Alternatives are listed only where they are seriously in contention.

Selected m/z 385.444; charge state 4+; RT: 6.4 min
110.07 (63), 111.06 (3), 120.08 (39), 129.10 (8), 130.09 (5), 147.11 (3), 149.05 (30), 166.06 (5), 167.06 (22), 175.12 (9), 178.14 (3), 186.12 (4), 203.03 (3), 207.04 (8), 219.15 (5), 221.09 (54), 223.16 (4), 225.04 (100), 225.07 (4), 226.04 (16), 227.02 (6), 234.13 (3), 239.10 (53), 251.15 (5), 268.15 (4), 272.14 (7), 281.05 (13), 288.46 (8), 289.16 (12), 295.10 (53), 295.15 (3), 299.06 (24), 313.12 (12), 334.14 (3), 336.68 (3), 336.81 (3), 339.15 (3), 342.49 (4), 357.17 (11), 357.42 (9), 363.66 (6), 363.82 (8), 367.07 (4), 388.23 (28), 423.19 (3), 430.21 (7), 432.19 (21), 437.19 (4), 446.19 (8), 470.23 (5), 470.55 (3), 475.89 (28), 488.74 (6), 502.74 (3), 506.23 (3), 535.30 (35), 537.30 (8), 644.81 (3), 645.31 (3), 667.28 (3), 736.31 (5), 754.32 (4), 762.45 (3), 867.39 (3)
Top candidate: LHDREESHFVNR
Reliability: high
Chemical formula: C65H99N23O21 | Calculated monoisotopic mass: 1537.7386 Da | Matched intensity: 33% | Backbone bonds with an ion: 7 of 11 | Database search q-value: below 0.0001 | Protein's organism: Saccharomyces cerevisiae | Residues the ladder does not order: D3-S7
Fragment ions:
175.12: y1
289.16: y2
388.23: y3
535.30: y4
268.15: y4^2+
336.68: y5^2+
644.81: y10^2+
430.21: y10^3+
475.89: y11^3+
357.17: y11^4+
251.15: b2
502.74: b8^2+
272.14: y2-NH3
223.16: a2
110.07: imm H
120.08: imm F
357.42: y11^4+ isotope
645.31: y10^2+ isotope

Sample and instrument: Derived from Saccharomyces cerevisiae. Peptides were produced with trypsin as the protease. The technique used to fragment the peptides was HCD.